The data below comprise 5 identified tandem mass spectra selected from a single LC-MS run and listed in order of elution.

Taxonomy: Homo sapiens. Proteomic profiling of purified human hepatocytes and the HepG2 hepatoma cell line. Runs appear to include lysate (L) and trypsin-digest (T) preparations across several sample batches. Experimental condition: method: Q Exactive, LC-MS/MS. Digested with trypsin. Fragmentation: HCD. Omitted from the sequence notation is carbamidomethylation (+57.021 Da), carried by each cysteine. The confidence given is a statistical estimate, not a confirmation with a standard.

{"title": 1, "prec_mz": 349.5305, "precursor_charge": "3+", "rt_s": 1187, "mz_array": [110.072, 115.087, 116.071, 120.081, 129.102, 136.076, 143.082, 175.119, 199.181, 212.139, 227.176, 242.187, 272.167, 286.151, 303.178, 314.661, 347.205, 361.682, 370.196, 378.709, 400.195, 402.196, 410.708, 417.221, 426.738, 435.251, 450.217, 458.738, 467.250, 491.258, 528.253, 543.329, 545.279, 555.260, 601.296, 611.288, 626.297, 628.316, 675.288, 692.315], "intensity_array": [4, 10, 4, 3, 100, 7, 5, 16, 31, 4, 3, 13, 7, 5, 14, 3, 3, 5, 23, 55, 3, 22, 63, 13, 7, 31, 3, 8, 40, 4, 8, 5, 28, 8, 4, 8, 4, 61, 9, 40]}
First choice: LLKM[Oxidation]QNQR
Probability: 99%
Peak identities: y1+ = 175.119 | y2+ = 303.178 | y3+ = 417.221 | y4+ = 545.279 | y5+ = 692.315 | y6++ = 410.708 | y7++ = 467.250 | b2+ = 227.176 | y2-NH3+ = 286.151 | y3-NH3+ = 400.195 | y4-NH3+ = 528.253 | y5-CH4SO+ = 628.316 | y5-NH3+ = 675.288 | y6-CH4SO++ = 378.709 | y6-NH3++ = 402.196 | y7-CH4SO++ = 435.251 | y7-NH3++ = 458.738 | a2+ = 199.181 | internal LK = 242.187

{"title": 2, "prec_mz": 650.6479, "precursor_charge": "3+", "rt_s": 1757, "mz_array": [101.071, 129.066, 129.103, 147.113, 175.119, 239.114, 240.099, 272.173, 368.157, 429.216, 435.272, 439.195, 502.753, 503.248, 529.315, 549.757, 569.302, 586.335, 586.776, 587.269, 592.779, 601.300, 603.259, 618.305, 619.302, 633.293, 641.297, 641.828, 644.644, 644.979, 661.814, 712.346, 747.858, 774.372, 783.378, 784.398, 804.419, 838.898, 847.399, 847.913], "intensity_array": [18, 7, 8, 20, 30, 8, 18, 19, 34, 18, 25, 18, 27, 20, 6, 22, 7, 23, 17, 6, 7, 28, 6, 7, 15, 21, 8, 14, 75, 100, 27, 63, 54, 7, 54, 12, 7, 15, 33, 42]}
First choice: QQQAATSESSQSEASVRR
Probability: 90%
Peak identities: y1+ = 175.119 | y7+ = 804.419 | y11++ = 618.305 | y12++ = 661.814 | y13++ = 712.346 | y14++ = 747.858 | y15++ = 783.378 | y16++ = 847.399 | y15-H2O++ = 774.372 | y16-NH3++ = 838.898 | b2-H2O+ = 239.114 | b2-NH3+ = 240.099 | b3-NH3+ = 368.157 | b4-NH3+ = 439.195 | a1+ = 101.071 | precursor-H2O+++ = 644.644 | precursor-NH3+++ = 644.979

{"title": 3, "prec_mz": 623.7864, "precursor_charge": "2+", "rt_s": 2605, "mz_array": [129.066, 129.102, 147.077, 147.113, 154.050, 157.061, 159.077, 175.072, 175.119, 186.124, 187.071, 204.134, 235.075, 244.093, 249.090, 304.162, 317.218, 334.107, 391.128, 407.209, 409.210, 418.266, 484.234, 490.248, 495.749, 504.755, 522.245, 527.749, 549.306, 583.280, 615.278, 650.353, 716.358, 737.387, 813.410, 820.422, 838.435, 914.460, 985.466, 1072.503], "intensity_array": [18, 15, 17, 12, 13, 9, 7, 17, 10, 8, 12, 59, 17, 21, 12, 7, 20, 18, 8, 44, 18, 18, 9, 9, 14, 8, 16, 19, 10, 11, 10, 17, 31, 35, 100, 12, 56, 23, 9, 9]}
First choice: SSSM[Oxidation]TSTMTIGK
Probability: 99%
Peak identities: y1+ = 147.113 | y2+ = 204.134 | y3+ = 317.218 | y4+ = 418.266 | y5+ = 549.306 | y6+ = 650.353 | y7+ = 737.387 | y8+ = 838.435 | y9+ = 985.466 | y10+ = 1072.503 | b2+ = 175.072 | y1-H2O+ = 129.102 | y2-H2O+ = 186.124 | y8-H2O+ = 820.422 | y9-H2O++ = 484.234 | y10-H2O++ = 527.749 | b2-H2O+ = 157.061 | b3-H2O+ = 244.093 | b4-H2O+ = 391.128 | a2+ = 147.077 | precursor-NH3++ = 615.278 | internal SM[Oxidation] = 235.075 | internal M[Oxidation]T = 249.090
Another precursor seems to contribute: GEM[Oxidation]TPPSVEER/2 at m/z 624.28, with y1+ = 175.119 | b2+ = 187.071 | y2+ = 304.162 | b3+ = 334.107 | y6+ = 716.358 | y7+ = 813.410 | y8+ = 914.460

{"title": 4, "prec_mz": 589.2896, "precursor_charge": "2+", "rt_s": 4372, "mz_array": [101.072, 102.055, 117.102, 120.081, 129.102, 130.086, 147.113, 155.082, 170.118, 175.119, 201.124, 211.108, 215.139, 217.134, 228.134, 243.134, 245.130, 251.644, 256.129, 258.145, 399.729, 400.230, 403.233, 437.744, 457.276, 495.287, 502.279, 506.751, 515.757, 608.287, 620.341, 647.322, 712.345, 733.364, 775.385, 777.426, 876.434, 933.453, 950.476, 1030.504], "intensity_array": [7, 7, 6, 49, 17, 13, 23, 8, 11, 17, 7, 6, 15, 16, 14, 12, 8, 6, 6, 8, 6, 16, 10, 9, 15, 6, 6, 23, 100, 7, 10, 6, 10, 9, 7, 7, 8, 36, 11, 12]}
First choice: FPGTQEELEK
Probability: 99%
Peak identities: y1+ = 147.113 | y5+ = 647.322 | y6+ = 775.385 | y7+ = 876.434 | y8+ = 933.453 | y9+ = 1030.504 | y9++ = 515.757 | b2+ = 245.130 | y1-H2O+ = 129.102 | y1-NH3+ = 130.086 | y2-H2O+ = 258.145 | y9-H2O++ = 506.751 | a2+ = 217.134 | internal PG = 155.082 | internal EL-CO = 215.139 | internal EL = 243.134 | internal PGT = 256.129 | immonium Q = 101.072 | immonium E = 102.055 | immonium F = 120.081

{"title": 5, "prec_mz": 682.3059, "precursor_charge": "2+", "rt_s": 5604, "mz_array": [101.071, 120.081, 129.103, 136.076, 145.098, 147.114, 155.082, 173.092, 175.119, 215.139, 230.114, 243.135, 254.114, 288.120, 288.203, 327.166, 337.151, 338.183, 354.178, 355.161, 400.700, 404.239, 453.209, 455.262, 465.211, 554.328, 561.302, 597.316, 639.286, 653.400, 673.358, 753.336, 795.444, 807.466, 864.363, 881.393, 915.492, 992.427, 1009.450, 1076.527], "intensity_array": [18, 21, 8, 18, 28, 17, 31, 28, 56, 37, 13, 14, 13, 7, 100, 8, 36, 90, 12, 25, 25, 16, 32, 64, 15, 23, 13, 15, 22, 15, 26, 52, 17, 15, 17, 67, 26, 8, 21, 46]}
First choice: [Gln->pyro-Glu]-QAATQQNWDYR
Probability: 99%
Peak identities: y1+ = 175.119 | y2+ = 338.183 | y3+ = 453.209 | y4+ = 639.286 | y5+ = 753.336 | y6+ = 881.393 | y7+ = 1009.450 | b3+ = 254.114 | b4+ = 355.161 | y6-NH3+ = 864.363 | y7-NH3+ = 992.427 | b4-H2O+ = 337.151 | b5-H2O+ = 465.211 | a2+ = 155.082 | a4+ = 327.166 | internal AT-CO = 145.098 | internal AT = 173.092 | internal TQ = 230.114 | immonium Q = 101.071 | immonium Y = 136.076